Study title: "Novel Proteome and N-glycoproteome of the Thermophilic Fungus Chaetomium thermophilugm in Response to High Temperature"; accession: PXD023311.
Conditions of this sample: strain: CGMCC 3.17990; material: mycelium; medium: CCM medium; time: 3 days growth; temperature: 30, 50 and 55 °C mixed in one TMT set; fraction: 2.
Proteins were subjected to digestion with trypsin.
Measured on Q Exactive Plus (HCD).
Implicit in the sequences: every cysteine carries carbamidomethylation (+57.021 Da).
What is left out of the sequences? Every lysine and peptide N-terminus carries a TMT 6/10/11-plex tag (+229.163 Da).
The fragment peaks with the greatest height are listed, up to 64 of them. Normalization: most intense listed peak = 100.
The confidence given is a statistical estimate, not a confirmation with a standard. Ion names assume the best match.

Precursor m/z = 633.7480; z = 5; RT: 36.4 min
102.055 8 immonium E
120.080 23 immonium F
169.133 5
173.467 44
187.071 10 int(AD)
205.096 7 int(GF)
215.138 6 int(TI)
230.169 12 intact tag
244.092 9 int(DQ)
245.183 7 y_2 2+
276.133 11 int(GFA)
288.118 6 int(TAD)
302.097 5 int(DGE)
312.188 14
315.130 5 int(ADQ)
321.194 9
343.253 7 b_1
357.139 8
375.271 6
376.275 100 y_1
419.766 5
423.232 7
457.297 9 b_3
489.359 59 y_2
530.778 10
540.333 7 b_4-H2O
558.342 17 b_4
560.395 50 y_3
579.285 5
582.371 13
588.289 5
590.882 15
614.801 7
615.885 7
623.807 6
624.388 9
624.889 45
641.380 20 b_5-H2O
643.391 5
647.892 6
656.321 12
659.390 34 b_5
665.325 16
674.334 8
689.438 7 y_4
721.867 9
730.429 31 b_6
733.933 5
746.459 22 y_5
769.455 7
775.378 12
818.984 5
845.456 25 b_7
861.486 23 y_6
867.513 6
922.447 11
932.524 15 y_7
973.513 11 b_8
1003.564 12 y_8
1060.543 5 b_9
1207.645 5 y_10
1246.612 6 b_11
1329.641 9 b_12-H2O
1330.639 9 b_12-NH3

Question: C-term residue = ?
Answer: K = lysine.

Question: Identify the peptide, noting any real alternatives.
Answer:
  IGGTTADQSDATIVLSVVGFAADGEALK - 0.99

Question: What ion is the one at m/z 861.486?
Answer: At m/z 861.486: y_6, corresponding to the last 6 residues (DGEALK), charge 1+.

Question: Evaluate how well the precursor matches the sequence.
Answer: Against the calculated m/z of 633.7476, the error is +0.6 ppm.

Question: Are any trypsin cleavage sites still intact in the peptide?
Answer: Zero missed sites.